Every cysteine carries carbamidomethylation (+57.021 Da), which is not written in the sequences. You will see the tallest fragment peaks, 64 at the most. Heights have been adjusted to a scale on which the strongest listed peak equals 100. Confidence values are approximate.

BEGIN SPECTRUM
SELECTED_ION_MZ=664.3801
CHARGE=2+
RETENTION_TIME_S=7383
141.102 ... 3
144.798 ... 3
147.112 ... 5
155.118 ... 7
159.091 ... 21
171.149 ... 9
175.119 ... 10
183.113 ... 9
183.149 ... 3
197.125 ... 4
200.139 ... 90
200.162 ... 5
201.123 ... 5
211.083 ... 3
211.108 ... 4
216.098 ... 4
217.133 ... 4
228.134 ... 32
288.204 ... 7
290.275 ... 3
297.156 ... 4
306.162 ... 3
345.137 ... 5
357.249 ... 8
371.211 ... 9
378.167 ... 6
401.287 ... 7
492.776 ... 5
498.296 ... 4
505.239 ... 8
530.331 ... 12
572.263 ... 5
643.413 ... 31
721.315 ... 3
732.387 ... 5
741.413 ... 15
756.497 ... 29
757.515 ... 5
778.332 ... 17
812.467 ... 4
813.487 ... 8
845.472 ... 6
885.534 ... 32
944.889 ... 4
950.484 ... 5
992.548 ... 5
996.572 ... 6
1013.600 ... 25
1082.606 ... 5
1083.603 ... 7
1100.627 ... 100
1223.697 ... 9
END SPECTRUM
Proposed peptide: NLSQEIIELLR (firm)
Formula: C58H102N16O19
Monoisotopic mass: 1326.7507 Da
Intensity explained: 67%
Observed mass: 1326.746 Da
Assigned peaks: y(9) at 1100.63 | a(2) at 200.14 | b(2) at 228.13 | y(7) at 885.53 | y(5) at 643.41 | y(6) at 756.50 | y(8) at 1013.60 | y(4) at 530.33 | y(1) at 175.12 | int. LS-H2O at 183.11 | y(3) at 401.29 | y(2) at 288.20 | y(9)-NH3 at 1083.60 | y(8)-NH3 at 996.57 | b(5) at 572.26 | int. LS at 201.12 | y(8)-H2O^2 at 498.30 | int. SQ at 216.10 | b(2)-NH3 at 211.11 | b(3)-H2O at 297.16

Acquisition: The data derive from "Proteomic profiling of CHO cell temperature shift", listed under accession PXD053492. The sample originates from Cricetulus griseus. Sample conditions: strain: CHO-K1 (monoclonal antibody producing); material: cells; medium: SFM-II; treatment: 37 °C (no shift). Proteins were digested with trypsin. Peptides were fragmented with HCD and the spectra were recorded on Orbitrap Eclipse.